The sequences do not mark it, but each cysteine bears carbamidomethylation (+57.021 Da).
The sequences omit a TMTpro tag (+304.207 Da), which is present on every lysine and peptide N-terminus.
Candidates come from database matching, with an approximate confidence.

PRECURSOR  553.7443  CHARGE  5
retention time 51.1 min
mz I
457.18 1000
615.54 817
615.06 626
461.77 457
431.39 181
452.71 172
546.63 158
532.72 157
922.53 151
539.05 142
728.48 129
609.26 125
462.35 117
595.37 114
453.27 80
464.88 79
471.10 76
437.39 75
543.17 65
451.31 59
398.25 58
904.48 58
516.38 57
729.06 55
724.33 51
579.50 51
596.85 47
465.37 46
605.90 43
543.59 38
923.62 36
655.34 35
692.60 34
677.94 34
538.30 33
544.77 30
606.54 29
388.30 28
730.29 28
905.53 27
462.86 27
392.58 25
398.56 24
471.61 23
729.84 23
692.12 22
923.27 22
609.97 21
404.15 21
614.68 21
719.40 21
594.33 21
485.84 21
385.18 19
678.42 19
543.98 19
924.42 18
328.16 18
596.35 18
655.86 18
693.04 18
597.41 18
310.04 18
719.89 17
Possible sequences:
1. KAVTTTVTKPTEGSK [near certain, 99%]
Mods: only the fixed ones
Formula: C98[13C]28H218N22[15N]8O36
Calculated monoisotopic mass: 2763.6852 Da
Mass error: -0.0 ppm
Intensity explained: 34%
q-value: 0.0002
Protein's organism: Streptomyces formicae
Neutral mass: 2763.685 Da
Residues whose order the peaks leave open: K1-V7, P10-E12
Peak identities: y1 = 451.31, y7+++ or y6-H2O++ = 452.71, y6++ = 461.77, y2 = 538.30, y3 = 595.37, y3 iso1 = 596.35, b9+++ = 615.54, y7++ = 677.94, y8++ = 728.48, y6-H2O = 904.48, y6 = 922.53

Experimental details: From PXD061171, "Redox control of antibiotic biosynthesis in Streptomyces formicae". Sample organism: Streptomyces formicae. Sample details: material: whole-cell biomass; medium: SFM agar; time: 5 days growth. The peptides come from proteins digested with trypsin. Setup: Orbitrap Eclipse, CID. MS2 resolution: low (0.5 m/z tolerance).